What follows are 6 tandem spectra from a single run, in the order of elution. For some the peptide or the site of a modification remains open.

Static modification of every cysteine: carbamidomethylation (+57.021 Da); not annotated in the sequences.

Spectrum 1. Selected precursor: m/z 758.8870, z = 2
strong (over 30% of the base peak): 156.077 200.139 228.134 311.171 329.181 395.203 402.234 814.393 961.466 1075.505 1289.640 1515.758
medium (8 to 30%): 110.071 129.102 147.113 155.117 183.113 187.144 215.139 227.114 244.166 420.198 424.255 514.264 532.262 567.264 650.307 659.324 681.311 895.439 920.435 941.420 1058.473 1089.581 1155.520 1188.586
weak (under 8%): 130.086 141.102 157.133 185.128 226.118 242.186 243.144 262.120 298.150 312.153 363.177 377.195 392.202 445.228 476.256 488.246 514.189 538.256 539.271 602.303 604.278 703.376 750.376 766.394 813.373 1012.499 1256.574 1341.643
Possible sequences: unknown
Measured neutral mass: 1515.759 Da

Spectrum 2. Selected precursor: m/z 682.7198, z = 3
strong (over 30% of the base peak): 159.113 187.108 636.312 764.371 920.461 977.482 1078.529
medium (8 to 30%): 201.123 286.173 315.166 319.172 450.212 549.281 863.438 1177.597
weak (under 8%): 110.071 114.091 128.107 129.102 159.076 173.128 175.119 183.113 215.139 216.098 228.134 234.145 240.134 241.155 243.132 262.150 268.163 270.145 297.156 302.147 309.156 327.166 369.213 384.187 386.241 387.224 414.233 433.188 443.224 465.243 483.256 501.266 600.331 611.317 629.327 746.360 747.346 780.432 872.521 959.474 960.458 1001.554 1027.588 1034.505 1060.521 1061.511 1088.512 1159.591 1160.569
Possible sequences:
1. AAVGRPLDKHEGALETLLR - uncertain
Measured neutral mass: 2045.138 Da
Assigned peaks:
- y1, 175.119
- y8, 872.521
- y9, 1001.554
- b8, 780.432
- b10-H2O, 1027.588
- imm. H, 110.071

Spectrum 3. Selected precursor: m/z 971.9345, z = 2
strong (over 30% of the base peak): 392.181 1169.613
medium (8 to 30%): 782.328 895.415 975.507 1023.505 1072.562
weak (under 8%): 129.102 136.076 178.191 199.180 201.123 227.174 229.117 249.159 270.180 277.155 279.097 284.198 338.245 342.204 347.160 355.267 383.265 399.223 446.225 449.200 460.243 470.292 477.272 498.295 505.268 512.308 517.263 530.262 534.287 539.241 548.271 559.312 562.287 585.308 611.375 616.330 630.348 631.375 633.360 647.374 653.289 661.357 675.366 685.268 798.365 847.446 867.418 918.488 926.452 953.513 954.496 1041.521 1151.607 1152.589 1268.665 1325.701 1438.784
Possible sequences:
1. LLDGYVGEKPM[+15.9949]CAECGK - outside chance
Measured neutral mass: 1941.854 Da
Assigned peaks:
- b2, 227.174
- b3, 342.204
- b4, 399.223
- b5, 562.287
- b6, 661.357
- b9, 975.507
- b10, 1072.562
- y1-H2O, 129.102
- a2, 199.180
- a5, 534.287
- a6, 633.360
- imm. Y, 136.076

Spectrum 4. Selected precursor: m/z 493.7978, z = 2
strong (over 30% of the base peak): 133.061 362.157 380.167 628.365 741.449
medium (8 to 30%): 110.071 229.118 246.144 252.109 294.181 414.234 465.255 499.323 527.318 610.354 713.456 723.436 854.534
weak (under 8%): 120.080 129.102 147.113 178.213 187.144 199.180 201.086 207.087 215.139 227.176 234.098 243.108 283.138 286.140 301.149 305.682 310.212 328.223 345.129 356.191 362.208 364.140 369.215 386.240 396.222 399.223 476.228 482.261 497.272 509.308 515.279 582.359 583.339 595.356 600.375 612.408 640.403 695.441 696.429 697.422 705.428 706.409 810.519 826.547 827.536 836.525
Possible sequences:
1. TIISPAISGK - outside chance
2. TLISPAISGK - outside chance
The I/L forms fit the peaks equally well.
Measured neutral mass: 985.581 Da
Assigned peaks for the leading candidate:
- y1, 147.113
- b2, 215.139
- b3, 328.223
- b6, 583.339
- b7, 696.429
- y1-H2O, 129.102
- y4-H2O, 386.240
- b3-H2O, 310.212
- a2, 187.144

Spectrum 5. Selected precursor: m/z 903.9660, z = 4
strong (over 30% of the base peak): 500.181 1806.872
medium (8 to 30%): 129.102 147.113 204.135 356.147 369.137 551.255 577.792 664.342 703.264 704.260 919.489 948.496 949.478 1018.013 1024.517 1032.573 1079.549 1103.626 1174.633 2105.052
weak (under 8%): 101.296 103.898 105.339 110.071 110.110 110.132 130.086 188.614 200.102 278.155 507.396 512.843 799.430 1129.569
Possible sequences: unknown
Measured neutral mass: 3611.835 Da

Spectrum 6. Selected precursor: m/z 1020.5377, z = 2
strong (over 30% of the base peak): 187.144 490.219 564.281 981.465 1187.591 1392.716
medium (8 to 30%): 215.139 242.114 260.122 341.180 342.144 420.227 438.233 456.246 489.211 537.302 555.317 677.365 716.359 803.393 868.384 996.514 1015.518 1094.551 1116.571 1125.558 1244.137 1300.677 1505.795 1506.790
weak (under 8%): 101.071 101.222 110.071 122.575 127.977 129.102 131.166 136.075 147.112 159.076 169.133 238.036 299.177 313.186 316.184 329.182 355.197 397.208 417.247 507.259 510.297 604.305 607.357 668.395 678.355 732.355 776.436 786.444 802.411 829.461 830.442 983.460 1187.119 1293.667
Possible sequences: unidentified
Measured neutral mass: 2039.061 Da

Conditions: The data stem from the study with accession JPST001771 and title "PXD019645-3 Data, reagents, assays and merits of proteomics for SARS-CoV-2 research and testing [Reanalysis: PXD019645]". Conditions of this sample: material: cells. The protease here was trypsin. Measurements were performed with Orbitrap Fusion Lumos as the instrument.